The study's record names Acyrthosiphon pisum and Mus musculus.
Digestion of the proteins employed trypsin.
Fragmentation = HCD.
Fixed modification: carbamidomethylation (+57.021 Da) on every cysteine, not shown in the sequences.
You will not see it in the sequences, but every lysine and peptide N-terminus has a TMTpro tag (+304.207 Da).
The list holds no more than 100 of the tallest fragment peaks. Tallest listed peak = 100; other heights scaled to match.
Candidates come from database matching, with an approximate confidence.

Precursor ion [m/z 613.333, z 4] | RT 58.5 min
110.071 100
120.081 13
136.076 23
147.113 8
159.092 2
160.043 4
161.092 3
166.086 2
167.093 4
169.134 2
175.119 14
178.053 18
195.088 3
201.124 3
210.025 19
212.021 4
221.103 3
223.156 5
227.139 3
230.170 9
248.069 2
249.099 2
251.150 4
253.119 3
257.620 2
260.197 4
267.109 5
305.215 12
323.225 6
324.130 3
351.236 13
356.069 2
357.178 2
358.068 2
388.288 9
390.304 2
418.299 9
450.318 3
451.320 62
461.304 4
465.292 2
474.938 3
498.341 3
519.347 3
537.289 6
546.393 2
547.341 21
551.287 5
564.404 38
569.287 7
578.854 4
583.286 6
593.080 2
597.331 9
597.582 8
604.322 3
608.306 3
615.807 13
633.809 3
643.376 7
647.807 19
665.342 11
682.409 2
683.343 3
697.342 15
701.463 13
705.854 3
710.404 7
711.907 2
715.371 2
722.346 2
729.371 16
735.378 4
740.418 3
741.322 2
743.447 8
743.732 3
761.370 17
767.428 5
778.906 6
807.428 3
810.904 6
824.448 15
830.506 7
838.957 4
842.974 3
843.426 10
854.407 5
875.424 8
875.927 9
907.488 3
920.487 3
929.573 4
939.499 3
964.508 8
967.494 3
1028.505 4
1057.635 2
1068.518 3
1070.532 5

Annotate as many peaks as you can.
H immonium	110.071
Y immonium	136.076
int. GH-CO	167.093
int. GH	195.088
int. HI-CO	223.156
int. HE-H2O	249.099
int. HI	251.150
int. HE	267.109
intact tag	305.215
int. GHE	324.130
y3++	351.236
int. EVQ	357.178
a1	390.304
b1	418.299
y1	451.320
y5++	465.292
y9+++	474.938
a2	519.347
y2-H2O	546.393
b2	547.341
y2	564.404
y7++	578.854
b8++	583.286
p-CH4SO++++	597.331
p-CH4SO++++ M+1	597.582
y8++	643.376
b9++	647.807
a3	682.409
b10++	697.342
y3	701.463
b3	710.404
y9++	711.907
y10++	740.418
b11++	761.370
b4	767.428
b12++	810.904
b5	824.448
y4	830.506
b13++	875.424
b13++ M+1	875.927
b6-CH4SO	907.488
y5	929.573
b7-CH4SO	964.508
b7	1028.505
y6	1057.635

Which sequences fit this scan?
#1 LEYGGM(+15.99)GHEVQVEHIK: 0.99

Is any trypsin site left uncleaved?
Zero.